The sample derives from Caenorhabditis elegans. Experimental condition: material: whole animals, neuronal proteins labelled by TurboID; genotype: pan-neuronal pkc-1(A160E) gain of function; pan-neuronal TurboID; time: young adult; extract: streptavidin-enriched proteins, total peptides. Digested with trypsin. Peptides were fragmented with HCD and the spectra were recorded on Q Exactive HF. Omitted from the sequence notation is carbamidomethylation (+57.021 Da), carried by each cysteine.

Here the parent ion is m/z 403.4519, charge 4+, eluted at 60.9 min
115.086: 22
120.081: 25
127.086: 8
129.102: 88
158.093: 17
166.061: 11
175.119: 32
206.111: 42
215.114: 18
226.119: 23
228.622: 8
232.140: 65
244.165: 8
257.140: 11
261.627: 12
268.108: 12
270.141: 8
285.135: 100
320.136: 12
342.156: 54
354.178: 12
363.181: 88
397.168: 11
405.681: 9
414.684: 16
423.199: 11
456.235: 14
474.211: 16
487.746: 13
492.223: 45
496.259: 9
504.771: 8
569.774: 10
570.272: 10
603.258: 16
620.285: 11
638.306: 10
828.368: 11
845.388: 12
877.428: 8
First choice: FHGPQAKPQQEMGR (very high)
Modified residues: none; Formula: C69H107N23O20S; Calculated monoisotopic mass: 1609.7783 Da; Error: +0.1 ppm; Share of listed intensity explained: 67%; Bond coverage: 9 of 13; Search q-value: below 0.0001; Residues the ladder does not order: F1-H2, P4-A6, P8-Q9
Marked peaks: 120.081 imm. F, 158.093 y1-NH3, 175.119 y1, 215.114 y2-NH3, 226.119 int. PQ, 232.140 y2, 257.140 a2, 285.135 b2, 342.156 b3, 354.178 int. PQQ, 363.181 y3, 414.684 y7-NH3++, 423.199 y7++, 474.211 y4-H2O, 487.746 b9-NH3++, 492.223 y4, 496.259 b9++, 603.258 y5-NH3, 620.285 y5, 638.306 b6, 828.368 y7-NH3, 845.388 y7